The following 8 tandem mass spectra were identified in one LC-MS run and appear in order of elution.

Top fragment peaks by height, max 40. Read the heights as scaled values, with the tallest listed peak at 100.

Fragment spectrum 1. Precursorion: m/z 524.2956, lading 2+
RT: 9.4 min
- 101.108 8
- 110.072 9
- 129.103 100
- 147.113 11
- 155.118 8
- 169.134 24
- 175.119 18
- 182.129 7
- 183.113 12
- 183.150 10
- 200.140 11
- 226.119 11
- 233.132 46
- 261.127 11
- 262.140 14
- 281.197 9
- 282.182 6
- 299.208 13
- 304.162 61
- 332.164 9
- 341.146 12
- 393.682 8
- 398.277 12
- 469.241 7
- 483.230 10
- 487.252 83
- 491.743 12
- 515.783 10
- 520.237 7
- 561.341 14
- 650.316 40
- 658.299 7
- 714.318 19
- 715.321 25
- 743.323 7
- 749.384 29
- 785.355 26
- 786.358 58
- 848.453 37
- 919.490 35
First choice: KAVVYPQDK, probability 0.99
Mods: none | Calculated monoisotopic mass: 1046.5760 Da
Interpreted peaks:
- 101.108 8 a1
- 110.072 9 ?
- 129.103 100 y1-H2O
- 147.113 11 y1
- 155.118 8 ?
- 169.134 24 ?
- 175.119 18 ?
- 182.129 7 b2-H2O
- 183.113 12 b2-NH3
- 183.150 10 ?
- 200.140 11 b2
- 226.119 11 int. PQ
- 233.132 46 ?
- 261.127 11 ?
- 262.140 14 y2
- 281.197 9 b3-H2O
- 282.182 6 b3-NH3
- 299.208 13 b3
- 304.162 61 ?
- 332.164 9 ?
- 341.146 12 int. PQD
- 393.682 8 ?
- 398.277 12 b4
- 469.241 7 y4-H2O
- 483.230 10 ?
- 487.252 83 y4
- 491.743 12 ?
- 515.783 10 precursor-NH3^2
- 520.237 7 ?
- 561.341 14 b5
- 650.316 40 y5
- 658.299 7 ?
- 714.318 19 ?
- 715.321 25 ?
- 743.323 7 ?
- 749.384 29 y6
- 785.355 26 ?
- 786.358 58 ?
- 848.453 37 y7
- 919.490 35 y8

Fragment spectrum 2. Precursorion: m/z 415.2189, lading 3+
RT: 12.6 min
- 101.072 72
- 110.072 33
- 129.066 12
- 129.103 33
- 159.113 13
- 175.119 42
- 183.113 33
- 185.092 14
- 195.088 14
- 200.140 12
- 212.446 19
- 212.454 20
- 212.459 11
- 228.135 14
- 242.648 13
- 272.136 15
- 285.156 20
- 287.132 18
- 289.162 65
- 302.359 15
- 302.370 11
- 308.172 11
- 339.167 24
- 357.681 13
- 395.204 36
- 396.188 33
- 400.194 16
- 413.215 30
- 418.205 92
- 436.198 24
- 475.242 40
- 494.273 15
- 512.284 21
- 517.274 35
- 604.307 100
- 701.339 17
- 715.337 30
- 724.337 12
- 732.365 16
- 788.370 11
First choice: QVQGVQSVENR, probability 0.99
Mods: none | Calculated monoisotopic mass: 1242.6317 Da
Interpreted peaks:
- 101.072 72 a1
- 110.072 33 ?
- 129.066 12 ?
- 129.103 33 ?
- 159.113 13 ?
- 175.119 42 y1
- 183.113 33 ?
- 185.092 14 ?
- 195.088 14 ?
- 200.140 12 a2
- 212.446 19 ?
- 212.454 20 ?
- 212.459 11 ?
- 228.135 14 b2
- 242.648 13 ?
- 272.136 15 y2-NH3
- 285.156 20 int. VQG
- 287.132 18 ?
- 289.162 65 y2
- 302.359 15 ?
- 302.370 11 ?
- 308.172 11 ?
- 339.167 24 b3-NH3
- 357.681 13 y6-H2O^2
- 395.204 36 b4-H2O
- 396.188 33 b4-NH3
- 400.194 16 y3-H2O
- 413.215 30 b4
- 418.205 92 y3
- 436.198 24 ?
- 475.242 40 ?
- 494.273 15 b5-H2O
- 512.284 21 b5
- 517.274 35 y4
- 604.307 100 y5
- 701.339 17 ?
- 715.337 30 y6-NH3
- 724.337 12 ?
- 732.365 16 y6
- 788.370 11 ?

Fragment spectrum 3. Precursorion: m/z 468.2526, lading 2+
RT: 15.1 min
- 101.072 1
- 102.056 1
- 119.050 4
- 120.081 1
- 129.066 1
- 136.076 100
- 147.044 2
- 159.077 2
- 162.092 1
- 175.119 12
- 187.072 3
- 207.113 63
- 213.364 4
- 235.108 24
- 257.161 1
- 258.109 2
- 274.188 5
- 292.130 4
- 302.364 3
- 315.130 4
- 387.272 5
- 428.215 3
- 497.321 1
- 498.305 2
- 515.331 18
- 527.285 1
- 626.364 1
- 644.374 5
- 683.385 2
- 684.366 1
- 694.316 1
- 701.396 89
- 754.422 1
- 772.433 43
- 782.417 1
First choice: YAGEQIVR, probability 0.99
Mods: none | Calculated monoisotopic mass: 934.4872 Da
Interpreted peaks:
- 101.072 1 immonium Q
- 102.056 1 immonium E
- 119.050 4 ?
- 120.081 1 ?
- 129.066 1 int. AG
- 136.076 100 immonium Y
- 147.044 2 ?
- 159.077 2 int. GE-CO
- 162.092 1 ?
- 175.119 12 y1
- 187.072 3 int. GE
- 207.113 63 a2
- 213.364 4 ?
- 235.108 24 b2
- 257.161 1 y2-NH3
- 258.109 2 int. EQ
- 274.188 5 y2
- 292.130 4 b3
- 302.364 3 ?
- 315.130 4 int. GEQ
- 387.272 5 y3
- 428.215 3 int. GEQI
- 497.321 1 y4-H2O
- 498.305 2 y4-NH3
- 515.331 18 y4
- 527.285 1 ?
- 626.364 1 y5-H2O
- 644.374 5 y5
- 683.385 2 y6-H2O
- 684.366 1 y6-NH3
- 694.316 1 ?
- 701.396 89 y6
- 754.422 1 y7-H2O
- 772.433 43 y7
- 782.417 1 ?

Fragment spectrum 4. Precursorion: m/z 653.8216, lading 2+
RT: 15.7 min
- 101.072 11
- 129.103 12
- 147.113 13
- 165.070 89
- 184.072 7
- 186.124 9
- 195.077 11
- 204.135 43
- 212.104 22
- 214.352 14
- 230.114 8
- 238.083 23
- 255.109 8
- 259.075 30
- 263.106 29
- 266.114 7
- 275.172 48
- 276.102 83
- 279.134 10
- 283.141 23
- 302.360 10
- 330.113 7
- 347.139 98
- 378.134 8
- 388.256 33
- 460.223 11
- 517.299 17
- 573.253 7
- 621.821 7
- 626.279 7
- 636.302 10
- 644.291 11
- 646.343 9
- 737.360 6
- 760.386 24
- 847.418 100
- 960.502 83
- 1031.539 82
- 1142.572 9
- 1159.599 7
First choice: M(+15.99)QALSNEELAGK, probability 0.99
Mods: oxidation on M1 | Calculated monoisotopic mass: 1305.6235 Da
Interpreted peaks:
- 101.072 11 immonium Q
- 129.103 12 y1-H2O
- 147.113 13 y1
- 165.070 89 ?
- 184.072 7 ?
- 186.124 9 y2-H2O
- 195.077 11 ?
- 204.135 43 y2
- 212.104 22 b2-CH4SO
- 214.352 14 ?
- 230.114 8 ?
- 238.083 23 ?
- 255.109 8 ?
- 259.075 30 b2-NH3
- 263.106 29 ?
- 266.114 7 ?
- 275.172 48 y3
- 276.102 83 b2
- 279.134 10 ?
- 283.141 23 b3-CH4SO
- 302.360 10 ?
- 330.113 7 b3-NH3
- 347.139 98 b3
- 378.134 8 ?
- 388.256 33 y4
- 460.223 11 b4
- 517.299 17 y5
- 573.253 7 ?
- 621.821 7 precursor-CH4SO^2
- 626.279 7 ?
- 636.302 10 ?
- 644.291 11 ?
- 646.343 9 y6
- 737.360 6 ?
- 760.386 24 y7
- 847.418 100 y8
- 960.502 83 y9
- 1031.539 82 y10
- 1142.572 9 y11-NH3
- 1159.599 7 y11

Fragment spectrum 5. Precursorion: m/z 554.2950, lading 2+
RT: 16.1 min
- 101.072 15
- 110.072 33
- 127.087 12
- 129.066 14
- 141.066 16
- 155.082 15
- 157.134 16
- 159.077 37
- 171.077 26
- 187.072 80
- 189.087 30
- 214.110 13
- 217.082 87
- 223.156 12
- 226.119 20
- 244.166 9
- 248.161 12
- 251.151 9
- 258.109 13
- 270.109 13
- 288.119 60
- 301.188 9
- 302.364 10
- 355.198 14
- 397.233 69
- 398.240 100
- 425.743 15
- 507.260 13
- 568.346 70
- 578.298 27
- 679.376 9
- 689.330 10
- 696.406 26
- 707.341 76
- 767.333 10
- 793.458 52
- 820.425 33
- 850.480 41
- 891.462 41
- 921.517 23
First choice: GEAGPQGLPGPK, probability 0.99
Mods: none | Calculated monoisotopic mass: 1106.5720 Da
Interpreted peaks:
- 101.072 15 immonium Q
- 110.072 33 ?
- 127.087 12 int. GP-CO
- 129.066 14 int. AG
- 141.066 16 ?
- 155.082 15 int. GP
- 157.134 16 ?
- 159.077 37 a2
- 171.077 26 ?
- 187.072 80 b2
- 189.087 30 ?
- 214.110 13 ?
- 217.082 87 ?
- 223.156 12 ?
- 226.119 20 int. PQ
- 244.166 9 y2
- 248.161 12 ?
- 251.151 9 ?
- 258.109 13 b3
- 270.109 13 ?
- 288.119 60 ?
- 301.188 9 y3
- 302.364 10 ?
- 355.198 14 ?
- 397.233 69 y8^2
- 398.240 100 y4
- 425.743 15 y9^2
- 507.260 13 ?
- 568.346 70 y6
- 578.298 27 ?
- 679.376 9 y7-NH3
- 689.330 10 ?
- 696.406 26 y7
- 707.341 76 ?
- 767.333 10 ?
- 793.458 52 y8
- 820.425 33 ?
- 850.480 41 y9
- 891.462 41 ?
- 921.517 23 y10
Further peaks fit a co-eluting peptide: TDAIEAC(+57.02)VTK [z=2] - 217.082 = b2, 248.161 = y2, 288.119 = b3, 507.260 = y4, 578.298 = y5, 707.341 = y6, 820.425 = y7, 891.462 = y8

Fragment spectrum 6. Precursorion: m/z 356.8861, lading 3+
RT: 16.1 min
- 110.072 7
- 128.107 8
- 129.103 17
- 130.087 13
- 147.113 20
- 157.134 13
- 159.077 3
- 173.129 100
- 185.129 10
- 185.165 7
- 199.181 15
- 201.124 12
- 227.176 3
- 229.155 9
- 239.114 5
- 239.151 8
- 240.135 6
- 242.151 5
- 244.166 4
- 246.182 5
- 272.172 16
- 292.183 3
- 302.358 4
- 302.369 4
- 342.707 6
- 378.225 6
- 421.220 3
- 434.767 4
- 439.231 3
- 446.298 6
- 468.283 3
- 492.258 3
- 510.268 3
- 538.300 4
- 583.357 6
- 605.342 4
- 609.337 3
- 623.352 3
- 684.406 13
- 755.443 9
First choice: SILATHTVVK, probability 0.99
Mods: none | Calculated monoisotopic mass: 1067.6339 Da
Interpreted peaks:
- 110.072 7 immonium H
- 128.107 8 ?
- 129.103 17 y1-H2O
- 130.087 13 y1-NH3
- 147.113 20 y1
- 157.134 13 int. LA-CO
- 159.077 3 ?
- 173.129 100 y3^2
- 185.129 10 int. LA
- 185.165 7 ?
- 199.181 15 int. IL-CO
- 201.124 12 b2
- 227.176 3 int. IL
- 229.155 9 y2-NH3
- 239.114 5 int. TH
- 239.151 8 ?
- 240.135 6 ?
- 242.151 5 ?
- 244.166 4 ?
- 246.182 5 y2
- 272.172 16 ?
- 292.183 3 y5^2
- 302.358 4 ?
- 302.369 4 ?
- 342.707 6 y6^2
- 378.225 6 y7^2
- 421.220 3 ?
- 434.767 4 y8^2
- 439.231 3 int. THTV
- 446.298 6 y4
- 468.283 3 b5-H2O
- 492.258 3 ?
- 510.268 3 ?
- 538.300 4 ?
- 583.357 6 y5
- 605.342 4 b6-H2O
- 609.337 3 ?
- 623.352 3 b6
- 684.406 13 y6
- 755.443 9 y7

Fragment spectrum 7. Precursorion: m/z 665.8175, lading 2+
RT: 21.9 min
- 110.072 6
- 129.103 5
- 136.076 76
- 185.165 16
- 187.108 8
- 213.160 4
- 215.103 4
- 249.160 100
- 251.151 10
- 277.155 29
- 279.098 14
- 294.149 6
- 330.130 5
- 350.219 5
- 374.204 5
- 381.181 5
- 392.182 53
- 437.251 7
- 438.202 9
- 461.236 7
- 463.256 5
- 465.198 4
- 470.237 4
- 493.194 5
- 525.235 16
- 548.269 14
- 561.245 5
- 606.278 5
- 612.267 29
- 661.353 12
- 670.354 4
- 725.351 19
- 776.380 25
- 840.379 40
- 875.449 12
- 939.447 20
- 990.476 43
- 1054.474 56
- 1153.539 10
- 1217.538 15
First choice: IYDVDLSSGSM(+15.99)K, probability 0.99
Mods: oxidation on M11 | Calculated monoisotopic mass: 1329.6122 Da
Interpreted peaks:
- 110.072 6 ?
- 129.103 5 y1-H2O
- 136.076 76 immonium Y
- 185.165 16 ?
- 187.108 8 int. DV-CO
- 213.160 4 ?
- 215.103 4 int. DV
- 249.160 100 a2
- 251.151 10 ?
- 277.155 29 b2
- 279.098 14 int. YD
- 294.149 6 y2
- 330.130 5 int. DVD
- 350.219 5 ?
- 374.204 5 y4-CH4SO
- 381.181 5 y3
- 392.182 53 b3
- 437.251 7 ?
- 438.202 9 y4
- 461.236 7 y5-CH4SO
- 463.256 5 ?
- 465.198 4 ?
- 470.237 4 ?
- 493.194 5 int. YDVD
- 525.235 16 y5
- 548.269 14 y6-CH4SO
- 561.245 5 ?
- 606.278 5 b5
- 612.267 29 y6
- 661.353 12 y7-CH4SO
- 670.354 4 ?
- 725.351 19 y7
- 776.380 25 y8-CH4SO
- 840.379 40 y8
- 875.449 12 y9-CH4SO
- 939.447 20 y9
- 990.476 43 y10-CH4SO
- 1054.474 56 y10
- 1153.539 10 y11-CH4SO
- 1217.538 15 y11

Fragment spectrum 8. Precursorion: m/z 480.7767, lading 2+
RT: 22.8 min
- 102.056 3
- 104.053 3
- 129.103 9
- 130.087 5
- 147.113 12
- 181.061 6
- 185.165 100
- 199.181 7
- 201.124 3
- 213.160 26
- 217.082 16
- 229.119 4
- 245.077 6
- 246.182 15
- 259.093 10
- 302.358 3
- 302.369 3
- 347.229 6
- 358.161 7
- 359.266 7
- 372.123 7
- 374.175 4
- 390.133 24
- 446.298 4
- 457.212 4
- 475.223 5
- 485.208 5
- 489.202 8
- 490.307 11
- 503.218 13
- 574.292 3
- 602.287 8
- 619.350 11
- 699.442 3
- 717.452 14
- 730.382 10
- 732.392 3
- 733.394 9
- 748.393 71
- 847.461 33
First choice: IVEEMIVK, probability 0.99
Mods: none | Calculated monoisotopic mass: 959.5362 Da
Interpreted peaks:
- 102.056 3 immonium E
- 104.053 3 immonium M
- 129.103 9 y1-H2O
- 130.087 5 y1-NH3
- 147.113 12 y1
- 181.061 6 ?
- 185.165 100 a2
- 199.181 7 ?
- 201.124 3 int. VE-CO
- 213.160 26 b2
- 217.082 16 ?
- 229.119 4 int. VE
- 245.077 6 ?
- 246.182 15 y2
- 259.093 10 int. EE
- 302.358 3 ?
- 302.369 3 ?
- 347.229 6 ?
- 358.161 7 int. VEE
- 359.266 7 y3
- 372.123 7 int. EEM-H2O
- 374.175 4 int. EMI
- 390.133 24 int. EEM
- 446.298 4 ?
- 457.212 4 ?
- 475.223 5 ?
- 485.208 5 ?
- 489.202 8 int. VEEM
- 490.307 11 y4
- 503.218 13 int. EEMI
- 574.292 3 a5
- 602.287 8 b5
- 619.350 11 y5
- 699.442 3 ?
- 717.452 14 ?
- 730.382 10 y6-H2O
- 732.392 3 ?
- 733.394 9 ?
- 748.393 71 y6
- 847.461 33 y7

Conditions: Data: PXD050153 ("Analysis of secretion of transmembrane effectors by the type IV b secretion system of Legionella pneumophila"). The sample under study is from Legionella pneumophila. Sucrose gradient membrane fractionation into 12 fractions, optional 8 M urea extraction, SDS-PAGE, in-gel trypsin/chymotrypsin digestion; Easy-nLC 1200 reversed phase 57 or 87 min gradient, Q Exactive HF data-dependent HCD. The peptides come from proteins digested with trypsin. The data were collected using HCD fragmentation.